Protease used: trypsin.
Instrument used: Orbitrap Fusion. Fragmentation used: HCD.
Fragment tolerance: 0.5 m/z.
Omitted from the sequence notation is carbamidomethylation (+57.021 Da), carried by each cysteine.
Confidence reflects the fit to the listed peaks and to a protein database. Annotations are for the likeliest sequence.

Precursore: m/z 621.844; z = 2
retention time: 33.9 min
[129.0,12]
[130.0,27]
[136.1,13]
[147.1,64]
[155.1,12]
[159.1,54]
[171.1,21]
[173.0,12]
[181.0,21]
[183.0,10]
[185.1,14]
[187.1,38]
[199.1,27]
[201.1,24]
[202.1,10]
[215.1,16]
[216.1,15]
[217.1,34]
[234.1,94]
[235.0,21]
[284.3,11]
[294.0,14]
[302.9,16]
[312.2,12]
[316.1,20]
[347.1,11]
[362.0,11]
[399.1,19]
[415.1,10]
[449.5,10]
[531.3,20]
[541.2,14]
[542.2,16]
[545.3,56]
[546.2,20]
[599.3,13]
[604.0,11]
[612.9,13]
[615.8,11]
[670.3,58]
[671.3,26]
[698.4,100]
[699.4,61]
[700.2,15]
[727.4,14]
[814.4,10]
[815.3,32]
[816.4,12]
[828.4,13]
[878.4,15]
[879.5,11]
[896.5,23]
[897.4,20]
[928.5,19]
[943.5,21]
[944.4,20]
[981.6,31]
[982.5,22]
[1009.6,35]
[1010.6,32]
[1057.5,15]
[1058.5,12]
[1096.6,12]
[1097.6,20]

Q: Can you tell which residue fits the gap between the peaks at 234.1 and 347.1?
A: They sit 113.0 apart, and that matches leucine or isoleucine (L/I) (residue mass 113.1).

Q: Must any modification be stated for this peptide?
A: No modification to report.

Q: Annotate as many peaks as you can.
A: y1 +Q at 147.1; y2 +S at 234.1; y3 +I at 347.1; y5 +PT at 545.3; y9 at 928.5; b5 at 542.2; b6 +G at 599.3; b7 +V at 698.4; b9 +PT at 896.5; b10 +I at 1009.6; b11 +S at 1096.6; b9-H2O at 878.4; a4 at 415.1; y1-H2O or a1 at 129.0; precursor-H2O^2 at 612.9; y5 M+1 at 546.2

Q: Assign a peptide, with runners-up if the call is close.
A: {"RTGQVGVPTISQ": "firm"}